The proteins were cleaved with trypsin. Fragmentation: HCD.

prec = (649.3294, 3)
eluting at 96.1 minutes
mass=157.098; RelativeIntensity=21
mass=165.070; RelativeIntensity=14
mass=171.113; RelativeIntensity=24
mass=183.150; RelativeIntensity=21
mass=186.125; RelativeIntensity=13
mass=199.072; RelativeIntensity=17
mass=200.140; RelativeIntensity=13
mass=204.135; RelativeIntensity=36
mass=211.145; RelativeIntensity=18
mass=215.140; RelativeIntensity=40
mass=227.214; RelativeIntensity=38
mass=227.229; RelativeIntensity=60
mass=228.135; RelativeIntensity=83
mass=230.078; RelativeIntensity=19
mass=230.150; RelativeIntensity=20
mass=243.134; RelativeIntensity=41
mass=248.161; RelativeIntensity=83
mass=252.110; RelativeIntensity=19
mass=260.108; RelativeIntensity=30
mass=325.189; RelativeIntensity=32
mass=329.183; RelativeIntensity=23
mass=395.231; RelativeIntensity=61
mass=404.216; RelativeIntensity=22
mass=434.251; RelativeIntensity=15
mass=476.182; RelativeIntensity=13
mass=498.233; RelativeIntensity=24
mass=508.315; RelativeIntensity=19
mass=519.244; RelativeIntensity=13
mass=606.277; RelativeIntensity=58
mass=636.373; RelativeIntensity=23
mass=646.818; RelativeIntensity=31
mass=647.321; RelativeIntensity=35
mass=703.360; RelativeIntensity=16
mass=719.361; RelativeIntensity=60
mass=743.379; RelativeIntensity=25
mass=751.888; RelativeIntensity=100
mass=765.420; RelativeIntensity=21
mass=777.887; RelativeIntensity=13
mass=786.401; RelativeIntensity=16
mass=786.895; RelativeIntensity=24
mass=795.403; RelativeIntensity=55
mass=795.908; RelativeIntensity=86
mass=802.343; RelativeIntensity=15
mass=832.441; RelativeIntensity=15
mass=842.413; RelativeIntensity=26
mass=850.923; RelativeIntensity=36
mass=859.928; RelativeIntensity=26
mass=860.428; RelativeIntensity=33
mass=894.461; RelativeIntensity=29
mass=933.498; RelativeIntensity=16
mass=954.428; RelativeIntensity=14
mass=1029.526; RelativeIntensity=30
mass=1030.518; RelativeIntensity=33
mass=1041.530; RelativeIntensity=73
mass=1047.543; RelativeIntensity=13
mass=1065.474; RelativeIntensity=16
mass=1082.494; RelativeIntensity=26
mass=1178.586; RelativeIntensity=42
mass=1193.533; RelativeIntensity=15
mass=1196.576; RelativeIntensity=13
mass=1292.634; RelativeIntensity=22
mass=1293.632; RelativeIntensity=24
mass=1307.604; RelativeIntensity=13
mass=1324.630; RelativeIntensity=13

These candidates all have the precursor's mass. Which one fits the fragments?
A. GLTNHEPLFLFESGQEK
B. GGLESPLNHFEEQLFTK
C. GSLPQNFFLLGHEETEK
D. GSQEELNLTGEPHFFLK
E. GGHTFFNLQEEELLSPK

The peptide is GGLESPLNHFEEQLFTK (B). Tally of matched b and y ions: 3 for A, 15 for B, 0 for C, 1 for D and 1 for E.

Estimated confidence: 99%
Explained peaks: 751.888 [y12++]; 795.908 [y13++ isotope]; 228.135 [b3]; 248.161 [y2]; 1041.530 [y8]; 395.231 [y3]; 795.403 [y13++]; 1178.586 [y9]; 243.134 [LE internal]; 215.140 [LE-CO internal]; 850.923 [y14-H2O++]; 647.321 [y10++ isotope]; 860.428 [y14++ isotope]; 325.189 [PLN internal]; 646.818 [y10++]; 894.461 [y7]; 859.928 [y14++]; 743.379 [y12-NH3++]; 171.113 [GL internal]; 786.895 [y13-NH3++]; 1293.632 [y10 isotope]; 636.373 [y5]; 1292.634 [y10]; 765.420 [y6]; 183.150 [PL-CO internal]; 230.150 [y2-H2O]; 508.315 [y4]; 252.110 [NH internal]; 211.145 [PL internal]; 703.360 [y11++]; 786.401 [y13-H2O++]; 200.140 [a3]
Another precursor seems to contribute: MQAELDNVNTLLSDAEGK/3 at m/z 649.98, with 204.135 [y2]; 260.108 [b2]; 404.216 [y4]; 519.244 [y5]; 606.277 [y6]; 719.361 [y7]; 802.343 [b7]; 832.441 [y8]; 933.498 [y9]